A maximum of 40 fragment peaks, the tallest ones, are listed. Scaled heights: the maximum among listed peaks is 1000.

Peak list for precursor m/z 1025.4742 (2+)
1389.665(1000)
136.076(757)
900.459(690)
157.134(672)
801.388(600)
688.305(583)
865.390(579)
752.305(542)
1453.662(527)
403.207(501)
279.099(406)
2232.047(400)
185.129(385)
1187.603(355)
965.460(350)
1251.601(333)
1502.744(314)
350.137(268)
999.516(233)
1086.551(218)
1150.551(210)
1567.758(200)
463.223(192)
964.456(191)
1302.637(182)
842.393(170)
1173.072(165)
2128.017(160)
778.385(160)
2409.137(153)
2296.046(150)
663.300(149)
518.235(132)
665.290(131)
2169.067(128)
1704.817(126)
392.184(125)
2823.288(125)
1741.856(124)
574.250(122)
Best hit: MQTHVSDTSVVLSM[Oxidation]DNNR (good, 90%)
Mods: oxidation on M14
Elemental formula: C81H136N26O32S2
Theoretical neutral mass: 2048.9255 Da
Intensity explained: 50%
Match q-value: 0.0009
Observed mass: 2048.934 Da
Residues whose order the peaks leave open: M1-V5, S6-D7, S9-V10, S13-M14, N16-R18
Fragment matches:
403.21,y3
518.24,y4
752.31,y6
865.39,y7
964.46,y8
1150.55,y10
1251.60,y11
1453.66,y13
688.31,y6-CH4SO
801.39,y7-CH4SO
900.46,y8-CH4SO
1187.60,y11-CH4SO
1302.64,y12-CH4SO
1389.67,y13-CH4SO

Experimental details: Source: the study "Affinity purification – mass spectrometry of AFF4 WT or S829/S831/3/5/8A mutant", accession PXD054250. Source species: Homo sapiens. Conditions of this sample: strain: HEK293T; material: cells; treatment: insulin; dose: 100 nM; time: 30 min; extract: anti-FLAG immunoprecipitation. The enzyme used for digestion was trypsin. Source instrument: Orbitrap Fusion Lumos. These are deconvoluted peaks, so an ion of higher charge, the precursor included, can appear at its 1+ m/z.